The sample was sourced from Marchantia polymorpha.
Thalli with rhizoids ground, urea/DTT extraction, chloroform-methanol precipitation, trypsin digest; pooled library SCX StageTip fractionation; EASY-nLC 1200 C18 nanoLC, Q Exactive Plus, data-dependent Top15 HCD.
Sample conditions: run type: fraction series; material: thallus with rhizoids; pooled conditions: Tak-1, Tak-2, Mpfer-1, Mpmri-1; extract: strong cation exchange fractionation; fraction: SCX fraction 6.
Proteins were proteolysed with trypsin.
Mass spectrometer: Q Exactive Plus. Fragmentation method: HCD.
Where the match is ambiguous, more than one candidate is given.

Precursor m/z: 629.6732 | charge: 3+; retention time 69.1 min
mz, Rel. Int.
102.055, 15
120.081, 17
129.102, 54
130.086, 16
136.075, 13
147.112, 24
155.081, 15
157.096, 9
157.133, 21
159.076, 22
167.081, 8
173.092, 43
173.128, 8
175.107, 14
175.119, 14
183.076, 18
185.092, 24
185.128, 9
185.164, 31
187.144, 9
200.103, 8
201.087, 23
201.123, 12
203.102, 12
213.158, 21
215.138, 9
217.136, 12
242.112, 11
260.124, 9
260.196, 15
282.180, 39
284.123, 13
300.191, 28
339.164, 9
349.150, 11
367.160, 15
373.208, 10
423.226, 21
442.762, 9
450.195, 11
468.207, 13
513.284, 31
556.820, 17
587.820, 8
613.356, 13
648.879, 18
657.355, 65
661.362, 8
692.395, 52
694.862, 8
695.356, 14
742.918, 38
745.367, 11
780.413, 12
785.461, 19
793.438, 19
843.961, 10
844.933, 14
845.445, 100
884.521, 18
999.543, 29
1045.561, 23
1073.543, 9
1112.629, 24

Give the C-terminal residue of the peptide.
Lysine [K].

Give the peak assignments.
{"a(1)": 102.055, "y(1)-18": 129.102, "y(1)-17": 130.086, "y(1)": 147.112, "a(2)": 173.092, "b(2)-18": 183.076, "b(2)": 201.087, "internal-TSA-18": 242.112, "internal-TSA": 260.124, "y(2)": 260.196, "b(3)-18": 284.123, "internal-TSAI": 373.208, "y(8)(2+)": 442.762, "y(10)(2+)": 556.820, "y(11)(2+)": 613.356, "y(12)(2+)": 648.879, "y(6)": 657.355, "y(13)(2+)": 692.395, "y(14)(2+)": 742.918, "y(15)(2+)": 793.438, "y(16)(2+)": 843.961, "y(8)": 884.521, "y(9)": 999.543, "y(10)": 1112.629}

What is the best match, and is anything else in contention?
EATTTSAILDVKPGNELK (0.99)

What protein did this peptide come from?
C2H2-type domain-containing protein (AXG93_2035s1720, A0A176VPE9), residues 1056 to 1073 (shared; other genes: 1).

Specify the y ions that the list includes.
y1, y2, y6, y8, y9, y10, y11, y12, y13, y14, y15 and y16.